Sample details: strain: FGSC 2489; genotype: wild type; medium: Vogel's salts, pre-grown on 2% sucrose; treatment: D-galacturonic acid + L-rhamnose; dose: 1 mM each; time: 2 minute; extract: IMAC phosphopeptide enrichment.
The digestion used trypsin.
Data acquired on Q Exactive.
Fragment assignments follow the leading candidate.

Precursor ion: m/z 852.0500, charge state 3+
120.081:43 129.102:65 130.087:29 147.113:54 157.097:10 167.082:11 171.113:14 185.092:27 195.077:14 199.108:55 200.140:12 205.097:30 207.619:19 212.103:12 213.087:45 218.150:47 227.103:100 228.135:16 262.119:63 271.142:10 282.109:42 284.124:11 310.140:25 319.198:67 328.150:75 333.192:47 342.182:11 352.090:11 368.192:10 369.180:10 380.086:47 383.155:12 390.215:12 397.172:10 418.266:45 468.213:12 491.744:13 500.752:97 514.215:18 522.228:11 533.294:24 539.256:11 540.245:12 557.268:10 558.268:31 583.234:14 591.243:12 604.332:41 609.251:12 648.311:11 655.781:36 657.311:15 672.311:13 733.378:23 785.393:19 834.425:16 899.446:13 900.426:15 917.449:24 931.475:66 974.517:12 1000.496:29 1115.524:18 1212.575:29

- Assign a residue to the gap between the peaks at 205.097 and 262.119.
  A residue mass of 57.021, that of glycine (G), matches the observed gap of 57.022.

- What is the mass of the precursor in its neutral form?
  2553.128 Da, from (m/z − 1.00728) × 3.

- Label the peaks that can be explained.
  120.08 [F immonium] | 129.10 [y1-H2O] | 130.09 [y1-NH3] | 147.11 [y1] | 157.10 [int GV] | 171.11 [int GL] | 185.09 [int PD-CO] | 199.11 [int TP] | 200.14 [y2-H2O] | 205.10 [b2] | 212.10 [int NP] | 213.09 [int PD] | 218.15 [y2] | 227.10 [int PE] | 228.14 [int LN] | 262.12 [b3] | 271.14 [int GGVG] | 310.14 [int PET-H2O] | 319.20 [y3] | 328.15 [int PET] | 380.09 [int PDS(ph)] | 418.27 [y4] | 500.75 [y10-H3PO4++] | 514.22 [int PTEAD] | 533.29 [y5] | 558.27 [b7-H2O] | 604.33 [y6] | 655.78 [y12++] | 657.31 [y13-H3PO4++] | 672.31 [b9-H2O] | 733.38 [y7] | 785.39 [b10-H2O] | 834.43 [y8] | 899.45 [b11-H2O] | 900.43 [b11-NH3] | 917.45 [b11] | 931.48 [y9] | 1000.50 [y10-H3PO4] | 1115.52 [y11-H3PO4] | 1212.58 [y12-H3PO4]

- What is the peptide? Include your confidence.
  FGGVGSAGGLNPETPDS(ph)PTEADVTAK (98%)

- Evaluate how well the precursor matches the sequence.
  m/z calculated: 852.0497. Resulting error: +0.4 ppm.

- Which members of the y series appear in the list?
  y1, y2, y3, y4, y5, y6, y7, y8, y9 and y12.

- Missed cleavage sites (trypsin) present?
  None.